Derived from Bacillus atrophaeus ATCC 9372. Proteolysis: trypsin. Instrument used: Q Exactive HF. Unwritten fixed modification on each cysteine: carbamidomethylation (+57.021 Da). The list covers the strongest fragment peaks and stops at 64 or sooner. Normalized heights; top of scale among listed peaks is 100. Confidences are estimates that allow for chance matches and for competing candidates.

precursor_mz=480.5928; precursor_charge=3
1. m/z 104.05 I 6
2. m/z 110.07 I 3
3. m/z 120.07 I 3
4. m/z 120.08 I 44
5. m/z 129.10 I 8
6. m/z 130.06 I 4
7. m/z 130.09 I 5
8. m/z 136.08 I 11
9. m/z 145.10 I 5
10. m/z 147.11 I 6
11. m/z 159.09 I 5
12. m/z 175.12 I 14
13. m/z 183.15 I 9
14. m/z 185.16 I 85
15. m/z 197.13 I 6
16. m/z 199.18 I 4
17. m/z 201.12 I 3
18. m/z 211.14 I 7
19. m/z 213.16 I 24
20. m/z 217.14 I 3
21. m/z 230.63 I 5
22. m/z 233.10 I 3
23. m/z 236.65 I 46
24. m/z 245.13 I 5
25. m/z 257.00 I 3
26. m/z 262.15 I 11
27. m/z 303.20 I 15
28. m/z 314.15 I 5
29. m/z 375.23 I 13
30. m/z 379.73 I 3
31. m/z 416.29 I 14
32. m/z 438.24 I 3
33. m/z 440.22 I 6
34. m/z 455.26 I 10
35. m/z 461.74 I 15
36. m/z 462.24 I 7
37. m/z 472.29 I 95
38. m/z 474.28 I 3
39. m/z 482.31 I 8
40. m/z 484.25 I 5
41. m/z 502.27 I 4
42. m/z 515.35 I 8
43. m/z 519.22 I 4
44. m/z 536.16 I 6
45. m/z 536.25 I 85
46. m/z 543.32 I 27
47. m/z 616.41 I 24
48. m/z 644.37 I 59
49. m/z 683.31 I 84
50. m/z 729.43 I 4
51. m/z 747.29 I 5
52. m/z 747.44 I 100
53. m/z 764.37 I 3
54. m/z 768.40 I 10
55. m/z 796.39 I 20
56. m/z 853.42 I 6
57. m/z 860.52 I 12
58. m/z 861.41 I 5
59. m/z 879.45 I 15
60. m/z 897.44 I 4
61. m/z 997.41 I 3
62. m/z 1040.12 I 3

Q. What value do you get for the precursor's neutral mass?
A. The calculation (m/z − 1.00728) × 3 returns 1438.757 Da.

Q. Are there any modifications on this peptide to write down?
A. Negative.

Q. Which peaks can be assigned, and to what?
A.
| m/z | ion |
|---|---|
| 175.12 | y1 +R |
| 262.15 | y2 +S |
| 375.23 | y3 +L |
| 472.29 | y4 +P |
| 236.65 | y4++ |
| 543.32 | y5 +A |
| 644.37 | y6 +T |
| 536.25 | b4 |
| 683.31 | b5 +F |
| 796.39 | b6 +L |
| 897.44 | b7 +T |
| 245.13 | y2-NH3 |
| 455.26 | y4-NH3 |
| 519.22 | b4-NH3 |
| 440.22 | b7-H2O++ |
| 768.40 | a6 |
| 183.15 | internal PL-CO |
| 201.12 | internal LS |
| 211.14 | internal PL |
| 120.08 | imm. F |
| 136.08 | imm. Y |

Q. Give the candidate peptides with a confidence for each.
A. RTYDFLTAPLSR (prob. 0.99)
Likely co-fragmented peptide: VIMTVLGVK, 2+, precursor 480.30. Ions: y1 147.11, b2 213.16, y3 303.20, y4 416.29, y5 515.35, y7 747.44, y8 860.52